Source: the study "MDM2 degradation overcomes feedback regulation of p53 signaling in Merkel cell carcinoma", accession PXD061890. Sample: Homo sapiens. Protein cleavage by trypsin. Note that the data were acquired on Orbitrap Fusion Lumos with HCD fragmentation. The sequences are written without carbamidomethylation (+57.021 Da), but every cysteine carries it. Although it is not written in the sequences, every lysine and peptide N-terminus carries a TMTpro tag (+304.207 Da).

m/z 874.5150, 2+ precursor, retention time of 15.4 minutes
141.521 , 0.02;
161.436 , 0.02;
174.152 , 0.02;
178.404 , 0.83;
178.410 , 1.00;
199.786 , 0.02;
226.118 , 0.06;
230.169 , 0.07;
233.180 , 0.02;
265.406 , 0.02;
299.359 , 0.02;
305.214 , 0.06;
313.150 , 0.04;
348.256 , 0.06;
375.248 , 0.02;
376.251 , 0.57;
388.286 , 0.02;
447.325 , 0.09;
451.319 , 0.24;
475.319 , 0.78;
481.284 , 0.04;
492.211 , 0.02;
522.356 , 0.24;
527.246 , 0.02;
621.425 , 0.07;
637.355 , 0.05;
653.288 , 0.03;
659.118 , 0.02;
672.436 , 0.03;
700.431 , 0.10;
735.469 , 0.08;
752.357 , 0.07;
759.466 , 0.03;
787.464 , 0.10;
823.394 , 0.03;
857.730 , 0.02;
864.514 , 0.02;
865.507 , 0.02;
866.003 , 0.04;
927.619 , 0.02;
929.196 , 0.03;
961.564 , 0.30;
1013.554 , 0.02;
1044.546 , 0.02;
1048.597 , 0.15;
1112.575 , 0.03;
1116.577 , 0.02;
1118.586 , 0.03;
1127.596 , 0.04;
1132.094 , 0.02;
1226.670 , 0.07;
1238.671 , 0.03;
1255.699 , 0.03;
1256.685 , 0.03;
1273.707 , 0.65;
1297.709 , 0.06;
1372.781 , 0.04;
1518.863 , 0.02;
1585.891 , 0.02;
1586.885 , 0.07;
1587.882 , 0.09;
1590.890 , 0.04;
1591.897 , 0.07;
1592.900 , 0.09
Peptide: AVPQSPENVAK
Probability correct: 0.99
Next best: -
Formula: C65[13C]14H132N16[15N]4O23; Precursor mass error: +1.7 ppm; Explained intensity: 59%; Cleavages seen: 9 of 10; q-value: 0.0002; From protein: Intermembrane lipid transfer protein VPS13C (VPS13C, Q709C8)
Ions assigned: PQ internal 226.118 | tag ion 305.214 | PQS internal 313.150 | a1 348.256 | b1 376.251 | a2 447.325 | y1 451.319 | b2 475.319 | y6++ 481.284 | y2 522.356 | y3 621.425 | y9++ 637.355 | PQSPEN internal 653.288 | a4 672.436 | b4 700.431 | y4 735.469 | a5 759.466 | b5 787.464 | y5 864.514 | prec-H2O++ 865.507 | prec-NH3++ 866.003 | y6 961.564 | b7 1013.554 | y7 1048.597 | b8 1127.596 | b9 1226.670 | y9-H2O 1255.699 | y9-NH3 1256.685 | y9 1273.707 | b10 1297.709 | y10 1372.781